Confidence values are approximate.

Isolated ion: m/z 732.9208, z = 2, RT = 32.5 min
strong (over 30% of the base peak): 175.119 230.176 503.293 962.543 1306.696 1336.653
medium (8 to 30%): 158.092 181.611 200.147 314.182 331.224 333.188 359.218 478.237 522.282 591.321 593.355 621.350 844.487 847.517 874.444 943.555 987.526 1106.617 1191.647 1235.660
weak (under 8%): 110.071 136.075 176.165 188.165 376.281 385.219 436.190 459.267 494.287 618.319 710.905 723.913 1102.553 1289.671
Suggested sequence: [+229.1629]-EYVLIDTAGVR
Confidence: 99%
PTMs: a TMT 6/10/11-plex tag on the N-terminus; Chemical formula: C63[13C]4H110N15[15N]O20; Error: +5.7 ppm; Share of listed intensity explained: 51%; Taxon: Escherichia coli; Observed mass: 1463.827 Da; Stretches of unproven order: T7-G9
Peak labels: 175.119 y1, 503.293 y5, 618.319 y6, 844.487 y8, 943.555 y9, 1106.617 y10, 359.218 b1, 522.282 b2, 621.350 b3, 847.517 b5, 962.543 b6, 1191.647 b9, 158.092 y1-NH3, 314.182 y3-NH3, 385.219 y4-NH3, 331.224 a1, 494.287 a2, 593.355 a3, 723.913 prec-H2O^2+, 136.075 imm. Y

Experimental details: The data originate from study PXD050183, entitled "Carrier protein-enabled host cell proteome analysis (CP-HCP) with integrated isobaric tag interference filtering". Sample: Escherichia coli. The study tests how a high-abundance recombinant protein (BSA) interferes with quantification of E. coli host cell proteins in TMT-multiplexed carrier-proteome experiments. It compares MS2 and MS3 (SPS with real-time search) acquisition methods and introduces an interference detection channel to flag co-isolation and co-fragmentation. enzyme=trypsin. The spectra come from Orbitrap Fusion, and fragmentation was by HCD.